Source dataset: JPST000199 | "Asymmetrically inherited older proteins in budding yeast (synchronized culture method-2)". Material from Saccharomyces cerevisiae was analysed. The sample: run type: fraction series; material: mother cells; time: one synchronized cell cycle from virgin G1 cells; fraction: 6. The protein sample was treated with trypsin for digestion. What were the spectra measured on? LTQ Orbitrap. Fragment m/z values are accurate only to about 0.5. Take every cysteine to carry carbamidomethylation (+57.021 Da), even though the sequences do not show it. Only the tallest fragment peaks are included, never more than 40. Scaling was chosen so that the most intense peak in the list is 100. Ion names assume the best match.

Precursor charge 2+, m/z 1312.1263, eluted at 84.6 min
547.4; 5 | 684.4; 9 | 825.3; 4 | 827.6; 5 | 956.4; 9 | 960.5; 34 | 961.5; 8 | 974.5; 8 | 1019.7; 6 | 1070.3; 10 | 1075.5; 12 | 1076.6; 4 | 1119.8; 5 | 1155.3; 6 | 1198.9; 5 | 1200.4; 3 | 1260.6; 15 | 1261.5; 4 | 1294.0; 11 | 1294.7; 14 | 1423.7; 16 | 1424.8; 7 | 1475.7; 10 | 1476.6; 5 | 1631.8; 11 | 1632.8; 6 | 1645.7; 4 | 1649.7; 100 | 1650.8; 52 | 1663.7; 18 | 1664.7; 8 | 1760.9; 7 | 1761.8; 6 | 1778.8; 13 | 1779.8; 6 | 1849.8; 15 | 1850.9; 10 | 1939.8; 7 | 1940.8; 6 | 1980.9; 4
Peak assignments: 547.4 [y5+], 684.4 [y6+], 960.5 [y8+], 1075.5 [y9+], 1260.6 [y11+], 1423.7 [y12+], 1649.7 [y14+], 825.3 [y14++], 1778.8 [y15+], 1849.8 [y16+], 1980.9 [y17+], 1019.7 [y18++], 1070.3 [y19++], 1155.3 [y21++], 974.5 [b11+], 1663.7 [b17+], 1939.8 [b19+], 1631.8 [y14-H2O+], 1760.9 [y15-H2O+], 827.6 [b10-H2O+], 956.4 [b11-H2O+], 1645.7 [b17-H2O+], 961.5 [y8+ M+1], 1076.6 [y9+ M+1], 1261.5 [y11+ M+1], 1424.8 [y12+ M+1], 1650.8 [y14+ M+1], 1664.7 [b17+ M+1], 1779.8 [y15+ M+1], 1850.9 [y16+ M+1], 1940.8 [b19+ M+1]
Top hit: GGISAVTGMAEPEYGKDYIHSVADR
Probability correct: 99%
Also possible: nothing close
Modified residues: none | Calculated monoisotopic mass: 2622.2384 Da | Error: -0.1 ppm | Observed mass: 2622.238 Da